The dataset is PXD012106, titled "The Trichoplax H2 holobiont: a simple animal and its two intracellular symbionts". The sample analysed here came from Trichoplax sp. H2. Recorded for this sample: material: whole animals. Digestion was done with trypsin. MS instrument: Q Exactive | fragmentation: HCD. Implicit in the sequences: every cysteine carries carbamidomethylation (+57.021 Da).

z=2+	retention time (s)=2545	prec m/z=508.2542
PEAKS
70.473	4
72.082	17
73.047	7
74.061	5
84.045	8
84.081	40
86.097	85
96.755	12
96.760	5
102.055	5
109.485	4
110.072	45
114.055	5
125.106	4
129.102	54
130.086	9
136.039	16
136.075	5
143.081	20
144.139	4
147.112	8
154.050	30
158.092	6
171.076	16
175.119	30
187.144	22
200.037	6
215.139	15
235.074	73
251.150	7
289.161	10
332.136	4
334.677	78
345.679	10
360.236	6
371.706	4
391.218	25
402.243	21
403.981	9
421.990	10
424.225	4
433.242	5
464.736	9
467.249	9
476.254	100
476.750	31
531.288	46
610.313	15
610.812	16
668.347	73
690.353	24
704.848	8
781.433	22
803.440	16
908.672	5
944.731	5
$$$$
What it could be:
- SM(ox)IHELNR (confidence 0.99)
Chemical formula: C41H70N14O14S; Calculated monoisotopic mass: 1014.4917 Da; Error: +2.1 ppm; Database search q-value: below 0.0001; From protein: Translocon Sec61/SecY plug domain-containing protein (TRIADDRAFT_63808, B3RQT2); Precursor neutral mass: 1014.494 Da; Order not shown by the fragments: none
Peak labels: imm(E-H2O) 84.045 | imm(L/I) 86.097 | imm(E) 102.055 | imm(H) 110.072 | y1-NH3 158.092 | b2-CH4SO 171.076 | y1 175.119 | b2 235.074 | internal IH 251.150 | y2 289.161 | y5^2 334.677 | y6^2 391.218 | y3 402.243 | y7^2 464.736 | precursor-CH4SO^2 476.254 | y4 531.288 | y5 668.347 | y6 781.433